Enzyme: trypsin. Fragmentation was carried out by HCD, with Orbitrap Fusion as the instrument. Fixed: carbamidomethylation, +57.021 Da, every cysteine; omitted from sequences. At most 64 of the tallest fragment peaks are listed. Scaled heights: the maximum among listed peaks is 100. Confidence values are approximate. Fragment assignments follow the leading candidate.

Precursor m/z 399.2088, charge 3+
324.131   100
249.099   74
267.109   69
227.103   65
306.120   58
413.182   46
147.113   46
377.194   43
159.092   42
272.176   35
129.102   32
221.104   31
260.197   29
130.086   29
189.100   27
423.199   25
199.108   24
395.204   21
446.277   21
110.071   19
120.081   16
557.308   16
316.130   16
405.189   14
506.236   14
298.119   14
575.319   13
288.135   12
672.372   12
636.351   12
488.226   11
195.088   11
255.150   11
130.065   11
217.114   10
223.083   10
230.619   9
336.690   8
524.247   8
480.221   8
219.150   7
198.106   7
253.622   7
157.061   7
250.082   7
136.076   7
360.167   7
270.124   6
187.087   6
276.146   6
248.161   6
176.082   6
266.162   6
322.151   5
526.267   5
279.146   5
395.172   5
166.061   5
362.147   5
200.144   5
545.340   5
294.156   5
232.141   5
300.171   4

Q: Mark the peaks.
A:
147.11,y1
260.20,y2
446.28,y3
575.32,y4
672.37,y5
336.69,y5^2
267.11,b2
324.13,b3
423.20,b4
524.25,b5
129.10,y1-H2O
130.09,y1-NH3
557.31,y4-H2O
249.10,b2-H2O
306.12,b3-H2O
405.19,b4-H2O
506.24,b5-H2O
253.62,b5-H2O^2
395.20,a4
195.09,int(HG)
199.11,int(TP)
227.10,int(PE)
272.18,int(WI-CO)
288.14,int(EW-CO)
294.16,int(HGV)
298.12,int(EW-H2O)
300.17,int(WI)
316.13,int(EW)
395.17,int(PEW-H2O)
413.18,int(PEW)
526.27,int(PEWI)
110.07,H immonium
159.09,W immonium

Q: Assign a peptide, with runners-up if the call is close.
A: EHGVTPEWIK 99%

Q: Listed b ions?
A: b2, b3, b4 and b5.

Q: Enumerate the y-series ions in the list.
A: y1, y2, y3, y4 and y5.

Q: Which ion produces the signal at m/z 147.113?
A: m/z: 147.113 | Ion: y1 | Description: the last residue (K), charge 1+

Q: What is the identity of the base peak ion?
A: m/z 324.131 corresponds to b3, i.e. the first 3 residues (EHG), charge 1+.